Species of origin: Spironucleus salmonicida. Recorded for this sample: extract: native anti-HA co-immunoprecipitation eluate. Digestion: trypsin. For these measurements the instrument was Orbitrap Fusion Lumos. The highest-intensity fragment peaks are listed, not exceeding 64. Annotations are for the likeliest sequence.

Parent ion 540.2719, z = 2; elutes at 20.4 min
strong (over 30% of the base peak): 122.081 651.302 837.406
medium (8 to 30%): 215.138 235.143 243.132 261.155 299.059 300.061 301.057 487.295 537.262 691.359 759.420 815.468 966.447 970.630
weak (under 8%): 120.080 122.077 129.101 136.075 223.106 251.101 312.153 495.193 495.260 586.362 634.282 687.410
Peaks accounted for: y3 (261.155); y5 (537.262); y6 (651.302); y8 (837.406); y9 (966.447); b2 (243.132); y1-H2O (129.101); y6-NH3 (634.282); b3-H2O (312.153); a2 (215.138); immonium F (120.080)
Candidate peptides:
1. IESVNFEGGK [0.99]
Chemical formula: C47H74N12O17; Explained intensity: 54%; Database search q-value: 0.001; From protein: protein-synthesizing GTPase (SS50377_18330, V6LCP3); Residues: 399-408; Taxon: Spironucleus salmonicida; Residues whose order the peaks leave open: S3-V4, F6-E7, G8-K10